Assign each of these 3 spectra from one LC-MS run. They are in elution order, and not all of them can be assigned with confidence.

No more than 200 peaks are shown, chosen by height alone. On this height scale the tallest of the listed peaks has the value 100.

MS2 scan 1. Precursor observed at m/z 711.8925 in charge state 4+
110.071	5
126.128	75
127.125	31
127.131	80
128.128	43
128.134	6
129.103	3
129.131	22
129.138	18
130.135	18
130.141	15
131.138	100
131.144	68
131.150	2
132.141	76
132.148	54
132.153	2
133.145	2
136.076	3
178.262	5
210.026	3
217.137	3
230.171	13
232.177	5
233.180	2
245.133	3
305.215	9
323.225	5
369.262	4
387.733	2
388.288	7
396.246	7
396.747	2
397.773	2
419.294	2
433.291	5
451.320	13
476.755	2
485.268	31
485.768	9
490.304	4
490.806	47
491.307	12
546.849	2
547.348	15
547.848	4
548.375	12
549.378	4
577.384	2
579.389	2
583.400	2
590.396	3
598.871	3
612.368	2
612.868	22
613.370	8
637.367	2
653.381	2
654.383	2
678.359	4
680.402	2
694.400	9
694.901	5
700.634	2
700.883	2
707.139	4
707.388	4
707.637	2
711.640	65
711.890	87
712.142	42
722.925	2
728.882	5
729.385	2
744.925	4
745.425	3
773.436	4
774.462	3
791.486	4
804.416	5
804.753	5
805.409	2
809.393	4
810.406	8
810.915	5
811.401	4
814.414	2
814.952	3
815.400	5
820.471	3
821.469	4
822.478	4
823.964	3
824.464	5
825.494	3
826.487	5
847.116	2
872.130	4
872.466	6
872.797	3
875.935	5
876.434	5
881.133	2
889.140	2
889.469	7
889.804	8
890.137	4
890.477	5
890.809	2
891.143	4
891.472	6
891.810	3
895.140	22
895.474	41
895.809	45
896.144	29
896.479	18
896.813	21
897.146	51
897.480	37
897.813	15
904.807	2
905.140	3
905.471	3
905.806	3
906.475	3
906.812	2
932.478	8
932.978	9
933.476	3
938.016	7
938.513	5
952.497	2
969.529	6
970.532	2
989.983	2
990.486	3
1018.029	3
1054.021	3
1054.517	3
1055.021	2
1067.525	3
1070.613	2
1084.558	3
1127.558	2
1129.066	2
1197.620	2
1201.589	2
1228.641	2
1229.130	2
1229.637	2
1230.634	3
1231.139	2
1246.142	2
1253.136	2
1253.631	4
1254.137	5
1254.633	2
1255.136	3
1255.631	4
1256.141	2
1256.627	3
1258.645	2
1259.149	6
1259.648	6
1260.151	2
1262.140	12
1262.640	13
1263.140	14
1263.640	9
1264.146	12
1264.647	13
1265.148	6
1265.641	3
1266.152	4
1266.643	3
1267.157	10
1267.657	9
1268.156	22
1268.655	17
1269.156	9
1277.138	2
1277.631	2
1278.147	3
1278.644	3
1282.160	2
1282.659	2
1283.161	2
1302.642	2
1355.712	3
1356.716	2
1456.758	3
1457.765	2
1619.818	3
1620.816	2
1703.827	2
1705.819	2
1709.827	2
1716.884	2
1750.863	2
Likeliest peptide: [+304.2071]-K[+304.2071]GADIMYTGTLDC[+57.0215]W[+15.9949]RK[+304.2071] via the M+1 peak (prob. 55%); else other (prob. 45%)
Peak annotations:
* 126.128 = tag reporter
* 127.125 = tag reporter
* 127.131 = tag reporter
* 128.128 = tag reporter
* 128.134 = tag reporter
* 129.131 = tag reporter
* 129.138 = tag reporter
* 130.135 = tag reporter
* 130.141 = tag reporter
* 131.138 = tag reporter
* 131.144 = tag reporter
* 131.150 = tag reporter
* 132.141 = tag reporter
* 132.148 = tag reporter
* 132.153 = tag reporter
* 133.145 = tag reporter
* 136.076 = immonium Y
* 217.137 = int(IM-CO)
* 245.133 = int(IM)
* 305.215 = whole tag
* 369.262 = b1²⁺
* 397.773 = b2²⁺
* 433.291 = b3²⁺
* 451.320 = y1
* 476.755 = y4-NH3²⁺
* 485.268 = y4²⁺
* 485.768 = y4²⁺ iso1
* 490.806 = b4²⁺
* 491.307 = b4²⁺ iso1
* 547.348 = b5²⁺
* 547.848 = b5²⁺ iso1
* 590.396 = y2-NH3
* 612.868 = b6²⁺
* 613.370 = b6²⁺ iso1
* 678.359 = y8²⁺
* 694.400 = b7²⁺
* 694.901 = b7²⁺ iso1
* 707.139 = precursor-H2O⁴⁺
* 707.388 = precursor-NH3⁴⁺
* 707.637 = precursor-NH3⁴⁺ iso1
* 711.640 = precursor⁴⁺
* 711.890 = precursor⁴⁺ iso1
* 712.142 = precursor⁴⁺ iso2
* 728.882 = y9²⁺
* 729.385 = y9²⁺ iso1
* 744.925 = b8²⁺
* 745.425 = b8²⁺ iso1
* 773.436 = b9²⁺
* 791.486 = y3-H2O
* 814.952 = b10-H2O²⁺
* 823.964 = b10²⁺
* 824.464 = b10²⁺ iso1
* 875.935 = y11²⁺
* 876.434 = y11²⁺ iso1
* 932.478 = y12²⁺
* 932.978 = y12²⁺ iso1
* 933.476 = y12²⁺ iso2
* 938.016 = b12²⁺
* 938.513 = b12²⁺ iso1
* 952.497 = y4-NH3
* 969.529 = y4
* 970.532 = y4 iso1
* 989.983 = y13²⁺
* 990.486 = y13²⁺ iso1
* 1018.029 = b13²⁺
* 1054.021 = y15²⁺
* 1054.517 = y15²⁺ iso1
* 1055.021 = y15²⁺ iso2
* 1067.525 = y5-NH3
* 1084.558 = y5
* 1355.712 = y8
* 1356.716 = y8 iso1
* 1456.758 = y9
* 1457.765 = y9 iso1
* 1619.818 = y10
* 1620.816 = y10 iso1
* 1750.863 = y11

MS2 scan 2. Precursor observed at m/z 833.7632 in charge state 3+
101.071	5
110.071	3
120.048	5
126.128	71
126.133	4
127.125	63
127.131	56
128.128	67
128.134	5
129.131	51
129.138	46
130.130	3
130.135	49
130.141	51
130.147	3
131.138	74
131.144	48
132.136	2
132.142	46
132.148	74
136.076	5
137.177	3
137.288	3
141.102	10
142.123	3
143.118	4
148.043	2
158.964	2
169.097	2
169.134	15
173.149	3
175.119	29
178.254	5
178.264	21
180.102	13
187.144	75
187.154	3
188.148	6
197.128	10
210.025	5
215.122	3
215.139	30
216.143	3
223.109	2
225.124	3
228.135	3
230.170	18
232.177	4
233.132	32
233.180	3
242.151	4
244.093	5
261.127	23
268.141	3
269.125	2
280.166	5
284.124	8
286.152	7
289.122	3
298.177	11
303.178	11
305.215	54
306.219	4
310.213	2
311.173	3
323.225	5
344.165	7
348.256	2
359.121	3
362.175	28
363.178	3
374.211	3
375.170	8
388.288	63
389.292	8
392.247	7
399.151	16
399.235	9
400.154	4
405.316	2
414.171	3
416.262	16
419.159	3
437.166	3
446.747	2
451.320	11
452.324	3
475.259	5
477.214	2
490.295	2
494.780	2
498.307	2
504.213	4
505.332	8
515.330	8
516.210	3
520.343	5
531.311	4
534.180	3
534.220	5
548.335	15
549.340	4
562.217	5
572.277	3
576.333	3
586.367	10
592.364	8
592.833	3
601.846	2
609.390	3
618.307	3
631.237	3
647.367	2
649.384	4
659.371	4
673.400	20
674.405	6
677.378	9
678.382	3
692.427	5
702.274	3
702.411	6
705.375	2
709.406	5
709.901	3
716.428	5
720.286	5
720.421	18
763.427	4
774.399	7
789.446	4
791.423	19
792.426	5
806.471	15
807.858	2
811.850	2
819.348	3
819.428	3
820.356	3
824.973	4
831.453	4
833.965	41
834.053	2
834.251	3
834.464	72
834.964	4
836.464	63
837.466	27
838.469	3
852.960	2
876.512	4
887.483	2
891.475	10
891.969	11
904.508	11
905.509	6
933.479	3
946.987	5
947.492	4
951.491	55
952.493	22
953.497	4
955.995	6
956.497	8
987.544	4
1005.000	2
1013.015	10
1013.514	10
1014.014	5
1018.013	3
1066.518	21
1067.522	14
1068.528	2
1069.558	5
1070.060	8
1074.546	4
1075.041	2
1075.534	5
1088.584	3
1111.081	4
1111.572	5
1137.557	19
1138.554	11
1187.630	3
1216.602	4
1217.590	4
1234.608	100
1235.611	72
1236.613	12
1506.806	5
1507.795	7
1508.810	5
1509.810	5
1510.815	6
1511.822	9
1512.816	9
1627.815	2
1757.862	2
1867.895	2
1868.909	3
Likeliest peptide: TLM[+15.9949]LNEDK[+304.2071]PADDYSAVLQR (prob. 99%)
Chemical formula: C101[13C]7H176N26[15N]2O37S; Taxon: Mus musculus
Peak annotations:
* 101.071 = immonium Q
* 126.128 = tag reporter
* 126.133 = tag reporter
* 127.125 = tag reporter
* 127.131 = tag reporter
* 128.128 = tag reporter
* 128.134 = tag reporter
* 129.131 = tag reporter
* 129.138 = tag reporter
* 130.130 = tag reporter
* 130.135 = tag reporter
* 130.141 = tag reporter
* 130.147 = tag reporter
* 131.138 = tag reporter
* 131.144 = tag reporter
* 132.136 = tag reporter
* 132.142 = tag reporter
* 132.148 = tag reporter
* 136.076 = immonium Y
* 141.102 = int(PA-CO)
* 169.097 = int(PA)
* 175.119 = y1
* 187.144 = a2
* 188.148 = a2 iso1
* 197.128 = b2-H2O
* 215.139 = b2
* 216.143 = b2 iso1
* 228.135 = int(LN)
* 233.132 = int(LM[+15.9949]-CO)
* 242.151 = int(LQ)
* 244.093 = int(NE)
* 261.127 = int(LM[+15.9949])
* 284.124 = int(PAD)
* 286.152 = y2-NH3
* 298.177 = b3-CH4SO
* 303.178 = y2
* 305.215 = whole tag
* 306.219 = whole tag iso1
* 344.165 = b3-H2O
* 359.121 = int(NED)
* 362.175 = b3
* 363.178 = b3 iso1
* 374.211 = int(LM[+15.9949]L)
* 375.170 = int(M[+15.9949]LN)
* 399.151 = int(PADD)
* 399.235 = y3-NH3
* 400.154 = int(PADD) iso1
* 416.262 = y3
* 437.166 = int(DYSA)
* 475.259 = b4
* 498.307 = y4-NH3
* 504.213 = int(M[+15.9949]LNE)
* 515.330 = y4
* 520.343 = int(DK[+304.2071]-CO)
* 548.335 = int(DK[+304.2071])
* 549.340 = int(DK[+304.2071]) iso1
* 562.217 = int(PADDY)
* 572.277 = b5-NH3
* 586.367 = y5
* 659.371 = int(EDK[+304.2071]-H2O)
* 673.400 = y6
* 674.405 = y6 iso1
* 677.378 = int(EDK[+304.2071])
* 678.382 = int(EDK[+304.2071]) iso1
* 716.428 = int(DK[+304.2071]PA)
* 791.423 = int(NEDK[+304.2071])
* 792.426 = int(NEDK[+304.2071]) iso1
* 836.464 = y7
* 837.466 = y7 iso1
* 838.469 = y7 iso2
* 891.475 = y13²⁺
* 891.969 = y13²⁺ iso1
* 933.479 = y8-H2O
* 946.987 = y14-H2O²⁺
* 947.492 = y14-H2O²⁺ iso1
* 951.491 = y8
* 952.493 = y8 iso1
* 953.497 = y8 iso2
* 955.995 = y14²⁺
* 956.497 = y14²⁺ iso1
* 1013.015 = y15²⁺
* 1013.514 = y15²⁺ iso1
* 1014.014 = y15²⁺ iso2
* 1066.518 = y9
* 1067.522 = y9 iso1
* 1068.528 = y9 iso2
* 1069.558 = y16²⁺
* 1070.060 = y16²⁺ iso1
* 1137.557 = y10
* 1138.554 = y10 iso1
* 1216.602 = y11-H2O
* 1217.590 = y11-NH3
* 1234.608 = y11
* 1235.611 = y11 iso1
* 1236.613 = y11 iso2

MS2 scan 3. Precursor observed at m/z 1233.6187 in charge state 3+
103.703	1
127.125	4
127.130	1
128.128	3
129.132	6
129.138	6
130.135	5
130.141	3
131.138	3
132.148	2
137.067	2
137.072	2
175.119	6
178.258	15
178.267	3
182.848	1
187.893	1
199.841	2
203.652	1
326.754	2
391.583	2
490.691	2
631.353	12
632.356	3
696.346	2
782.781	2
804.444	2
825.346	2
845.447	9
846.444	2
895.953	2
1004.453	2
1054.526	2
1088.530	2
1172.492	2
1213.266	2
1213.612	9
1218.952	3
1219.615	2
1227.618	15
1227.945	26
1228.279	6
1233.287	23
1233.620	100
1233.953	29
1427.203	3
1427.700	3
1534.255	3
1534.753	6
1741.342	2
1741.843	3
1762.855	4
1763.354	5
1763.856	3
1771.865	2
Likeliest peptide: [+304.2071]-LQEEMLQREEAESTLQSFRQDVDNASLAR via the M+1 peak (prob. 90%)
Chemical formula: C148[13C]7H254N44[15N]2O56S; Taxon: Mus musculus
Peak annotations:
* 127.125 = tag reporter
* 127.130 = tag reporter
* 128.128 = tag reporter
* 129.132 = tag reporter
* 129.138 = tag reporter
* 130.135 = tag reporter
* 130.141 = tag reporter
* 131.138 = tag reporter
* 132.148 = tag reporter
* 175.119 = y1
* 631.353 = y6
* 632.356 = y6 iso1
* 696.346 = y12²⁺
* 804.444 = b4
* 845.447 = y8
* 846.444 = y8 iso1
* 895.953 = b12²⁺
* 1054.526 = y19²⁺
* 1088.530 = y10
* 1227.618 = b18²⁺
* 1233.287 = precursor³⁺
* 1233.620 = precursor³⁺ iso1
* 1233.953 = precursor³⁺ iso2
* 1427.203 = b21²⁺
* 1427.700 = b21²⁺ iso1
* 1534.255 = b23²⁺
* 1534.753 = b23²⁺ iso1

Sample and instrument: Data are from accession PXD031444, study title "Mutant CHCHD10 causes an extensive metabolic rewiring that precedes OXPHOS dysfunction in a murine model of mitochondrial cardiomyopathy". Organism of origin: Mus musculus. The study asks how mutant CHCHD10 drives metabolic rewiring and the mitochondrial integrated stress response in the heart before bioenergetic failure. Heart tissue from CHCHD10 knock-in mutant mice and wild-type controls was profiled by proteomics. The enzyme used for digestion was trypsin. Fragment spectra were generated by HCD and measured on Orbitrap Fusion Lumos.